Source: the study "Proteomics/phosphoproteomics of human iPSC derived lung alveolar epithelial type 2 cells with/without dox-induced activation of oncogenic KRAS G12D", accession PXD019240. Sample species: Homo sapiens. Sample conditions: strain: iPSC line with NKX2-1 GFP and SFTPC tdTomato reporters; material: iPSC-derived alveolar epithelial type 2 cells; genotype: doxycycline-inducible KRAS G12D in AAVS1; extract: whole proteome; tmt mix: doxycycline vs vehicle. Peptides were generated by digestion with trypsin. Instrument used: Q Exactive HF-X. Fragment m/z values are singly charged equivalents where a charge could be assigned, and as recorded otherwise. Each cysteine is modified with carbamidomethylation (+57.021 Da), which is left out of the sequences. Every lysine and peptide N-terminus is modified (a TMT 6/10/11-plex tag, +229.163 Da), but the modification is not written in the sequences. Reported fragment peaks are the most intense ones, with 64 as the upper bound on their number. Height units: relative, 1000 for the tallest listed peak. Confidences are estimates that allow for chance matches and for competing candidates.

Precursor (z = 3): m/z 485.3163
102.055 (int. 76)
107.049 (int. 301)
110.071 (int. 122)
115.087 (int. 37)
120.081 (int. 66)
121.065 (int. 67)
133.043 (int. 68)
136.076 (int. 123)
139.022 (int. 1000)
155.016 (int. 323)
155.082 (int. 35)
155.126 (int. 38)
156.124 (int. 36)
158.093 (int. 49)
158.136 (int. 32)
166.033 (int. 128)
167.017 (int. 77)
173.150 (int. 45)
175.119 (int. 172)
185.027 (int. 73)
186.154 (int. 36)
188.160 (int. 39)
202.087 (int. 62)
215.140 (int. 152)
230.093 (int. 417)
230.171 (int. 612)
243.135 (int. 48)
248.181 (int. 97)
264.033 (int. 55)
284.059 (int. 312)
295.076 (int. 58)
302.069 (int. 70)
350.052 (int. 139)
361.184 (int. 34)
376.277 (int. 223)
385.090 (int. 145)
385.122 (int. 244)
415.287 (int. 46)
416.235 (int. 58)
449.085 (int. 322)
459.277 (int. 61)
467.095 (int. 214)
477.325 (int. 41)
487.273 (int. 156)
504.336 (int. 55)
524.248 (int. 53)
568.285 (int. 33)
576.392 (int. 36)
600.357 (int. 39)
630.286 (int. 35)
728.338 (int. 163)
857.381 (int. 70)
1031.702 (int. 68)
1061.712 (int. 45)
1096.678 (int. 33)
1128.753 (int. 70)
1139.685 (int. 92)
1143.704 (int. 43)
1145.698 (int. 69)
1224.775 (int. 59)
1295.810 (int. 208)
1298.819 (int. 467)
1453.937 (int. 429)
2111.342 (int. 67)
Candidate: YVTKAGK (probable)
Precursor error: -0.1 ppm | Matched intensity: 18% | Bond coverage: 3 of 6 | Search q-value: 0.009 | Source protein: AP-3 complex subunit mu-1 (AP3M1, Q9Y2T2)
Matched peaks: y1 (376.277) | y3 (504.336) | y6 (1061.712) | y2-H2O (415.287) | prec (1453.937) | imm. Y (136.076) | cleaved tag (230.171)